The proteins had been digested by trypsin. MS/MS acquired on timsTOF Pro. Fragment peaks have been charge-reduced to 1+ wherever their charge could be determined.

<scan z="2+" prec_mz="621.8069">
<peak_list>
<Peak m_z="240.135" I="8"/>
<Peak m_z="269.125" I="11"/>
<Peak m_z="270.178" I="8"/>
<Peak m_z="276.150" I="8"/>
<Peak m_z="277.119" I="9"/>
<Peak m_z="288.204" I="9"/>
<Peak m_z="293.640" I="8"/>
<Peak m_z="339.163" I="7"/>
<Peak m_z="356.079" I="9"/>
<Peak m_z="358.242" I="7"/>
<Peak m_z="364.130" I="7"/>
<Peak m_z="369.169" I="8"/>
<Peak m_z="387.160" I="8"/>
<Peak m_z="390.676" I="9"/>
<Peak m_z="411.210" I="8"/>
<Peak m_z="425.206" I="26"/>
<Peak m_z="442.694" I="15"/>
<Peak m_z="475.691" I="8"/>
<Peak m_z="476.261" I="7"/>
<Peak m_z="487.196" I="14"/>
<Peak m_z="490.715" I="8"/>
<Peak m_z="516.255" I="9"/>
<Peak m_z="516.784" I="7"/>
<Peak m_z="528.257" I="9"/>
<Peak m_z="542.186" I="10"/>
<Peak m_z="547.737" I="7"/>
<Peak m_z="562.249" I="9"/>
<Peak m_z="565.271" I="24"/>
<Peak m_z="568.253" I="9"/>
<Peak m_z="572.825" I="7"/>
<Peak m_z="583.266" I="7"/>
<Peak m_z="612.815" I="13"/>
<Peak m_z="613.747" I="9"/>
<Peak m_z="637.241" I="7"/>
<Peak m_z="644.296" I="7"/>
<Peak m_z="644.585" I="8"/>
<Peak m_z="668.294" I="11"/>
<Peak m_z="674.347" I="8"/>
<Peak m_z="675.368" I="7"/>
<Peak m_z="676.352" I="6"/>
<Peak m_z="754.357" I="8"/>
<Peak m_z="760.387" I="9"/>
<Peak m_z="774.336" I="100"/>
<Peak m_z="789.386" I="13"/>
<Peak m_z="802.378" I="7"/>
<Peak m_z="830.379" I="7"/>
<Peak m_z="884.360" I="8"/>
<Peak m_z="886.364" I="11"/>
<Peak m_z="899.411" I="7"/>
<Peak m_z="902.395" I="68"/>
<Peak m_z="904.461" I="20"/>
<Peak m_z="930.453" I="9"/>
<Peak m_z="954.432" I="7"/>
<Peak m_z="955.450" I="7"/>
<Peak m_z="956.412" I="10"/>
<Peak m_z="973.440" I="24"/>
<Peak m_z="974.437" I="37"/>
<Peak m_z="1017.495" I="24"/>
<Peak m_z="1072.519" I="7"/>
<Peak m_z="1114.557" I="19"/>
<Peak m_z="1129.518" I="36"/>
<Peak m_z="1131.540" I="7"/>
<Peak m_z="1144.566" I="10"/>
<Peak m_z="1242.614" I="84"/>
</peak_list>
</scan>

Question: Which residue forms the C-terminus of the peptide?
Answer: Arginine, written R.

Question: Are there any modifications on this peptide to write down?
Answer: Negative.

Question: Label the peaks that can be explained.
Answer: 425.206 (y3 +SYR) | 774.336 (y6 +FSD) | 902.395 (y7 +Q) | 973.440 (y8 +A) | 1072.519 (y9 +V) | 1129.518 (y10 +G) | 565.271 (y10^2) | 270.178 (b3 +IGV) | 442.694 (y7-18^2) | 956.412 (y8-17) | 612.815 (precursor-18^2)

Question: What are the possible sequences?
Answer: IGVAQFSDSYR
Est. probability: 99%

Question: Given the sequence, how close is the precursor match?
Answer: The theoretical m/z is 621.8093, which gives an error of -3.9 ppm.